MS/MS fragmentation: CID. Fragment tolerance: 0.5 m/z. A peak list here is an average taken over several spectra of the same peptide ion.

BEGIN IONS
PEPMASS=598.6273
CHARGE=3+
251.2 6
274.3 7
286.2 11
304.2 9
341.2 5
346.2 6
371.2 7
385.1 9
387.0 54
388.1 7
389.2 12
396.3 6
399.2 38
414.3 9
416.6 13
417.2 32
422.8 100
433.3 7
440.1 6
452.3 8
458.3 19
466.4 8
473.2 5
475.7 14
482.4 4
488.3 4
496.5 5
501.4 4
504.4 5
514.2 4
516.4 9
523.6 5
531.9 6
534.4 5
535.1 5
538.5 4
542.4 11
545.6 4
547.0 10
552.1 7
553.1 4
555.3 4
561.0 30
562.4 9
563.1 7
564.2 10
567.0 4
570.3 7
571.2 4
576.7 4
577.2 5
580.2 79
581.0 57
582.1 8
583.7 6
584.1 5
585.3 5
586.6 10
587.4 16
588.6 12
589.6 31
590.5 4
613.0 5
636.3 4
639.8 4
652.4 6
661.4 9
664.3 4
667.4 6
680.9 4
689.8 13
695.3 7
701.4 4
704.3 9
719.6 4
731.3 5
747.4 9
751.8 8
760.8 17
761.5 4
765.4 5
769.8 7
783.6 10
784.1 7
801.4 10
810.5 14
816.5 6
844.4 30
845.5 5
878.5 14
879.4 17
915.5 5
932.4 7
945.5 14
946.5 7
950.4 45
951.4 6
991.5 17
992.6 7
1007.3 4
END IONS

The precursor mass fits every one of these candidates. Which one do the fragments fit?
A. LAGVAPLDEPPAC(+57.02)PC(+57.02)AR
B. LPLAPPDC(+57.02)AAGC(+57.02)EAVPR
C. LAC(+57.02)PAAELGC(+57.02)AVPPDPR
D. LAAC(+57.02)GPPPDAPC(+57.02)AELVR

Answer: D
Matched b and y ions per candidate: 3 for A, 7 for B, 4 for C and 20 for D.

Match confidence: almost certain, 99%
Peaks accounted for:
y7 2+: 422.8
y8 2+: 458.3
b5: 473.2
b10 2+: 475.7
y10 2+: 564.2
y5: 587.4
y12 2+: 661.4
b7: 667.4
y13 2+: 689.8
b14 2+: 704.3
y6: 747.4
b15-H2O 2+: 751.8
b15 2+ or y14-H2O 2+: 760.8
y14 2+: 769.8
b16-H2O 2+: 801.4
b16 2+: 810.5
y7: 844.4
y7 isotope: 845.5
b9: 879.4
y8: 915.5
b10: 950.4
b10 isotope: 951.4